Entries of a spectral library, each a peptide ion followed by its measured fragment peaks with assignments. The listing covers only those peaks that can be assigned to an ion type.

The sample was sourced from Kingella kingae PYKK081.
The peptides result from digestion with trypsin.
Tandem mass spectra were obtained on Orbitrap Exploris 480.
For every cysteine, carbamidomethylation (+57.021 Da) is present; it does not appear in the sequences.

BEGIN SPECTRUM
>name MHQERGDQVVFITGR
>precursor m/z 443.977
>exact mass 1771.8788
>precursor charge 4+
120.081, 363 [immonium F];
158.093, 122 [y1-NH3];
175.120, 164 [y1];
232.142, 175 [y2];
269.109, 130 [b2];
333.189, 317 [y3];
446.273, 250 [y4];
541.245, 224 [b9^2+];
593.341, 455 [y5];
774.457, 102 [y7-NH3];
854.359, 188 [b7];
982.411, 999 [b8];
1053.496, 176 [a9];
1081.469, 65 [b9]
END SPECTRUM
Assignment confidence: 99%

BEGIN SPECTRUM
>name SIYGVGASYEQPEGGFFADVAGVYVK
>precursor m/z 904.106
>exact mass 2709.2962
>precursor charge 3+
120.081, 999 [immonium F];
129.102, 277 [y1-H2O];
130.086, 155 [y1-NH3];
136.076, 830 [immonium Y];
147.113, 326 [y1];
173.129, 532 [a2];
199.108, 279 [internal-PE-CO];
201.123, 310 [b2];
219.115, 92 [internal-FA];
227.103, 318 [internal-PE];
228.134, 141 [internal-VGA];
246.181, 158 [y2];
258.109, 103 [internal-EQ];
284.124, 202 [internal-PEG];
320.161, 182 [internal-YGV];
341.146, 110 [internal-PEGG];
403.196, 279 [b4-H2O];
409.244, 473 [y3];
421.210, 214 [b4];
488.214, 157 [internal-PEGGF];
508.203, 222 [internal-SYEQ];
565.335, 303 [y5];
630.322, 90 [b7-H2O];
635.286, 101 [internal-PEGGFF];
648.332, 122 [b7];
717.361, 119 [b8-H2O];
735.440, 211 [y7];
850.467, 669 [y8];
921.501, 624 [y9];
1068.573, 858 [y10];
1215.647, 91 [y11];
1272.658, 183 [y12];
1555.782, 518 [y15]
END SPECTRUM
Assignment confidence: 99%

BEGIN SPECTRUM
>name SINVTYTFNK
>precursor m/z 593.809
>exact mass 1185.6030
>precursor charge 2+
129.102, 513 [y1-H2O];
130.087, 169 [y1-NH3];
147.113, 257 [y1];
173.128, 999 [a2];
201.124, 212 [b2];
261.156, 80 [y2];
327.203, 72 [internal-INV];
672.341, 179 [y5];
773.386, 124 [y6]
END SPECTRUM
Assignment confidence: 99%

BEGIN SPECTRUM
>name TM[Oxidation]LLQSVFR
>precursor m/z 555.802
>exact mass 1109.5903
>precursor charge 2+
120.081, 231 [immonium F];
175.120, 225 [y1];
249.092, 538 [b2];
362.175, 183 [b3];
636.341, 394 [y5];
749.439, 495 [y6];
862.522, 999 [y7]
END SPECTRUM
Assignment confidence: 99%

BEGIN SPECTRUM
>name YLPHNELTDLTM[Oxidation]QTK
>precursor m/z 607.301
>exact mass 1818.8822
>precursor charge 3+
129.103, 104 [y1-H2O];
130.087, 56 [y1-NH3];
136.076, 999 [immonium Y];
147.113, 116 [y1];
207.125, 77 [internal-PH-CO];
235.119, 368 [internal-PH];
244.092, 120 [internal-NE];
248.161, 83 [y2];
249.160, 737 [a2];
252.109, 55 [internal-HN];
277.154, 137 [b2];
313.157, 74 [b5^2+];
349.162, 150 [internal-PHN];
358.211, 45 [y3-H2O];
359.193, 99 [y3-NH3];
376.219, 61 [y3];
459.254, 88 [y4-CH4SO];
478.206, 381 [internal-PHNE];
523.256, 169 [y4];
560.306, 88 [y5-CH4SO];
591.290, 179 [internal-PHNEL];
624.304, 454 [y5];
673.385, 93 [y6-CH4SO];
692.341, 46 [internal-PHNELT];
719.370, 57 [y6-H2O];
737.381, 63 [y6];
754.356, 176 [b6];
788.417, 67 [y7-CH4SO];
852.418, 83 [y7];
889.467, 66 [y8-CH4SO]
END SPECTRUM
Assignment confidence: 99%